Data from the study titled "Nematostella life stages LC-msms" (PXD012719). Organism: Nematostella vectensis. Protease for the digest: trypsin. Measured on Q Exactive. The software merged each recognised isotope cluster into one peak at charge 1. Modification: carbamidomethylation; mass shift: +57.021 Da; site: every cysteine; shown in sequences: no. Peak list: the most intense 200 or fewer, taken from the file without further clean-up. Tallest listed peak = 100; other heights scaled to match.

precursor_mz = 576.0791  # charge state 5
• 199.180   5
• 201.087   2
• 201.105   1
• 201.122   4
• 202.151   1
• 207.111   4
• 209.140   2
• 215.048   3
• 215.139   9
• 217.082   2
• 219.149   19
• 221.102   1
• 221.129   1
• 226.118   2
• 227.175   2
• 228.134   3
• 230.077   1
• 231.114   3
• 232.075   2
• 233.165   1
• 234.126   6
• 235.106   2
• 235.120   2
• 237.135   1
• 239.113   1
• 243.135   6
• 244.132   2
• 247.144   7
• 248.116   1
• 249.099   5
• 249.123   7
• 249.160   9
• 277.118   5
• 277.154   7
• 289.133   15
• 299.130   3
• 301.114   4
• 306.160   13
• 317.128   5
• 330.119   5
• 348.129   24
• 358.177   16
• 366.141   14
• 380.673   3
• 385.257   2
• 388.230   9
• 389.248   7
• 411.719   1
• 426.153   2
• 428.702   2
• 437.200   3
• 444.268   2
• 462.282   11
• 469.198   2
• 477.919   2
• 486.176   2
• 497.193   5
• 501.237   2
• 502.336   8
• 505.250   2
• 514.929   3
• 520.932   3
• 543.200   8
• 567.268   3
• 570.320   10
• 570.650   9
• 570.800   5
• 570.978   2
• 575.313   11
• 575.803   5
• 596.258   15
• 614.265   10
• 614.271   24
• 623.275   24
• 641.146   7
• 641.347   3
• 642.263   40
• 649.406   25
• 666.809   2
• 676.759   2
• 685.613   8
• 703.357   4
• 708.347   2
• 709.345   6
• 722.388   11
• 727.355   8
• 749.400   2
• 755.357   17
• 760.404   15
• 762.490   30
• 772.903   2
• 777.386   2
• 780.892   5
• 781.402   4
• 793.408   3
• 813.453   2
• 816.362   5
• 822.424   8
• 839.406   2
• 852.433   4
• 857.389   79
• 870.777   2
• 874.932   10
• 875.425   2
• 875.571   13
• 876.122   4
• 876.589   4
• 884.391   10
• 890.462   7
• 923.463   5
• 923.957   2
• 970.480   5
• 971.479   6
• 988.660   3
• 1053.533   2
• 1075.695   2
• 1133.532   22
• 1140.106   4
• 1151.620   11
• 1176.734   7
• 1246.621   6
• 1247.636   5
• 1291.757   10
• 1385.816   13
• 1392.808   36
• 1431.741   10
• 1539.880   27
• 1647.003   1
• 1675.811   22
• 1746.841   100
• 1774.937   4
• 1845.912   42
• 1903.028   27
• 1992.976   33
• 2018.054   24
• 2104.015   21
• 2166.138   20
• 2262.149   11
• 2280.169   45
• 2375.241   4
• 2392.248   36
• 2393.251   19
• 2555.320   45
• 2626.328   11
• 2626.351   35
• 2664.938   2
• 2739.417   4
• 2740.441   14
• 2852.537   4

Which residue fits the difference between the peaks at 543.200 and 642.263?
Peak-to-peak difference 99.063; matches valine (V), residue mass 99.068.

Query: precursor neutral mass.
(m/z − 1.00728) × 5 = 2875.359 Da.

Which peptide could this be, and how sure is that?
1. STHCGVLEFVADEGKIYLPHWMMR	very high

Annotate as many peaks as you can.
289.133 [y2-NH3] | 306.160 [y2] | 317.128 [internal CGV] | 380.673 [y5 2+] | 437.200 [y3] | 477.919 [y11 3+] | 486.176 [b4] | 520.932 [y12 3+] | 543.200 [b5] | 567.268 [y8 2+] | 614.271 [a6] | 623.275 [y4] | 642.263 [b6] | 727.355 [a7] | 755.357 [b7] | 780.892 [y12 2+] | 857.389 [y6] | 884.391 [b8] | 923.463 [y15 2+] | 923.957 [y15 2+ isotope] | 970.480 [y7] | 971.479 [y7 isotope] | 1133.532 [y8] | 1246.621 [y9] | 1431.741 [y11] | 1675.811 [y13] | 1746.841 [y14] | 1845.912 [y15] | 1992.976 [y16] | 2104.015 [y17-H2O]

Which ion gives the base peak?
The signal at m/z 1746.841 is annotated y14: the last 14 residues (ADEGKIYLPHWMMR), charge 1+.

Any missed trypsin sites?
1 missed: after K15.

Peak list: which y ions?
y2, y3, y4, y5, y6, y7, y8, y9, y11, y12, y13, y14, y15 and y16.